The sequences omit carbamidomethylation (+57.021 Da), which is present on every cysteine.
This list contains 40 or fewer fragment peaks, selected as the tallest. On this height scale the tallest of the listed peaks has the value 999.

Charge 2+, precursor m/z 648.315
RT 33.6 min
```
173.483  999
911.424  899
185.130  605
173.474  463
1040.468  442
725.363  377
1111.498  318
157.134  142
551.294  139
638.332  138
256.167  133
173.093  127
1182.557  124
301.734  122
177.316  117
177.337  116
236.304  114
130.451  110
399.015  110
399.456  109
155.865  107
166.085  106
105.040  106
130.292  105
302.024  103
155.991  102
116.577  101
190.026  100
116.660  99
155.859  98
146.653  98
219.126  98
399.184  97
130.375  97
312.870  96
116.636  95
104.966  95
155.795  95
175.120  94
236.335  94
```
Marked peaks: a2 = 157.13; y1 = 175.12; b2 = 185.13; b3 = 256.17; y5 = 551.29; y6 = 638.33; y7 = 725.36; y9 = 911.42; y10 = 1040.47; y11 = 1111.50; y12 = 1182.56
Sequence: LAAEGESSFAASR, probability 99%
Modifications: none; Theoretical neutral mass: 1294.6153 Da; Share of listed intensity explained: 44%; Protein's organism: Nitratidesulfovibrio vulgaris; Measured neutral mass: 1294.615 Da; Order not shown by the fragments: G5-E6, F9-S12

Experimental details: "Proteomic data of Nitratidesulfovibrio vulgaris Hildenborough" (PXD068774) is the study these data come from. Biological source: Nitratidesulfovibrio vulgaris str. Hildenborough. Recorded for this sample: strain: Hildenborough DSM 644; material: whole cell pellet; treatment: no sulfamethoxazole; dose: 0 µM; medium: hydrogen, acetate, sulfate; time: day 31, late stationary phase; extract: tryptic digest of crude extract. Digested with trypsin. Fragment spectra were generated by HCD and measured on Orbitrap Fusion.